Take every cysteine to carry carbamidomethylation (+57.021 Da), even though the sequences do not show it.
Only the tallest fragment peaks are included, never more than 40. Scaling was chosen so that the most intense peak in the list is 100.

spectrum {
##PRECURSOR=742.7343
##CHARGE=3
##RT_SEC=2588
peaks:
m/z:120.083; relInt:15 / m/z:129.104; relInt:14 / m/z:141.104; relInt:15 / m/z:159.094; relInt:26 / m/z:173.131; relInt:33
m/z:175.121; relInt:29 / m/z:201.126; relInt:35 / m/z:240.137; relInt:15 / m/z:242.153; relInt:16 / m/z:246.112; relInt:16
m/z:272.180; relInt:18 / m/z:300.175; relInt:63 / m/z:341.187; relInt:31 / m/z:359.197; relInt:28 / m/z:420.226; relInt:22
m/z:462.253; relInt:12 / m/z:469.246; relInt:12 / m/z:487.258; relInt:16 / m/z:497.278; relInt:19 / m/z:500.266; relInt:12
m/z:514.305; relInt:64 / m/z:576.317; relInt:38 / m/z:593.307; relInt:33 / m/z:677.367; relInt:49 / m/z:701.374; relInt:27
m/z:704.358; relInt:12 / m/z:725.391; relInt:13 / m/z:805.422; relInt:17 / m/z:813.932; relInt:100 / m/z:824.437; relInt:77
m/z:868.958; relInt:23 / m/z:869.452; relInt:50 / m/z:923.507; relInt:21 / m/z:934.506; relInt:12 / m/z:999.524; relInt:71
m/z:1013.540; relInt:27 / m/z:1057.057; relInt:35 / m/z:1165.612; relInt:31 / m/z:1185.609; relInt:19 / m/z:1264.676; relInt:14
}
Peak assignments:
- 175.121: y1 +R
- 420.226: y4 +GTS
- 576.317: y6 +GV
- 677.367: y7 +T
- 824.437: y8 +F
- 923.507: y9 +V
- 462.253: y9^2
- 1165.612: y11 +NQ
- 1264.676: y12 +V
- 701.374: y13^2 +H
- 813.932: y15^2 +PQ
- 934.506: y17^2 +LQ
- 1013.540: y19^2 +GT
- 1057.057: y20^2 +S
- 201.126: b2 +IS
- 359.197: b4 +GT
- 805.422: y15-NH3^2
- 868.958: y16-H2O^2
- 869.452: y16-NH3^2
- 240.137: b3-H2O
- 341.187: b4-H2O
- 173.131: a2
- 242.153: internal-LQ
- 246.112: internal-SGT
- 704.358: internal-PQHVNQ
- 120.083: immonium F
Ranked matches:
  ISGTLQPQHVNQVFTGVGTSR (confident, 98%)
Mods: none; Precursor error: +11.6 ppm; Share of listed intensity explained: 67%; Bonds covered: 13 of 20; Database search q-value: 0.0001; Precursor neutral mass: 2225.181 Da; Order taken from the database: G3-T4, L5-Q6, P7-Q8, N11-Q12, G16-V17, G18-S20

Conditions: Digested with trypsin. These are HCD spectra acquired on Q Exactive HF-X.